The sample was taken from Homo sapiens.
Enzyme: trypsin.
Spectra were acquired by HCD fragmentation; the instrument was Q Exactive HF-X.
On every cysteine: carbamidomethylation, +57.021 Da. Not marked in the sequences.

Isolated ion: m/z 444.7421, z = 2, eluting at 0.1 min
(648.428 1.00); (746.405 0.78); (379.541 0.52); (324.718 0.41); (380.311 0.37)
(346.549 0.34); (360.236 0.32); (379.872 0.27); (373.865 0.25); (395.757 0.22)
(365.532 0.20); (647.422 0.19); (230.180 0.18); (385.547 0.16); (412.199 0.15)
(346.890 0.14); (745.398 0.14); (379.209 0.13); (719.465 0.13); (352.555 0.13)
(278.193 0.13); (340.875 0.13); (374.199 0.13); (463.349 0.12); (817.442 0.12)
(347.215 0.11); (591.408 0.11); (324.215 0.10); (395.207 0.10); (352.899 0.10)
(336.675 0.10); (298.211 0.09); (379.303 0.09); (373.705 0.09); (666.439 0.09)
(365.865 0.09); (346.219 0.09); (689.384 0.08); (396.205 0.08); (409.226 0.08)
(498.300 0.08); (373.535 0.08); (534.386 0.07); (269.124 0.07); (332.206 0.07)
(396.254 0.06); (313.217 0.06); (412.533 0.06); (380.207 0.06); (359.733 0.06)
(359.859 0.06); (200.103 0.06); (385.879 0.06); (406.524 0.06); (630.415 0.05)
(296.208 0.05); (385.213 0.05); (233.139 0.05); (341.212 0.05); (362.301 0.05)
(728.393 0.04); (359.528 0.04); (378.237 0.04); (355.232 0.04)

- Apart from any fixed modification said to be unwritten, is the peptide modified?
  Yes, the peptide has phosphorylation on T6, a SILAC label on K8 and a SILAC label on K9.

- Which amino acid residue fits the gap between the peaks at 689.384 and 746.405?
  Difference 57.021, in line with glycine (G) (residue mass 57.021).

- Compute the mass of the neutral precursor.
  It is 887.470 Da, since (m/z − 1.00728) × 2 gives that value.

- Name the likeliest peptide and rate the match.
  AAGGAT(ph)PK(+4)K(+4) 99%

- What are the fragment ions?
  380.311 -> y3; 689.384 -> y6; 746.405 -> y7; 373.705 -> y7²⁺; 817.442 -> y8; 409.226 -> y8²⁺; 200.103 -> b3; 362.301 -> y3-H2O; 463.349 -> y4-H3PO4; 534.386 -> y5-H3PO4; 591.408 -> y6-H3PO4; 296.208 -> y6-H3PO4²⁺; 648.428 -> y7-H3PO4; 728.393 -> y7-H2O; 324.718 -> y7-H3PO4²⁺; 719.465 -> y8-H3PO4; 360.236 -> y8-H3PO4²⁺; 395.757 -> prec-H3PO4²⁺; 230.180 -> PK(+4) internal

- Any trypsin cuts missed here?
  Zero.

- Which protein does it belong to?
  Histone H1.2 (H1-2, P16403), residues 141 to 149.

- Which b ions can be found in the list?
  b3.

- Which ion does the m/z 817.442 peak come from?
  The peak at m/z 817.442 is y8: the last 8 residues (AGGATPKK), charge 1+.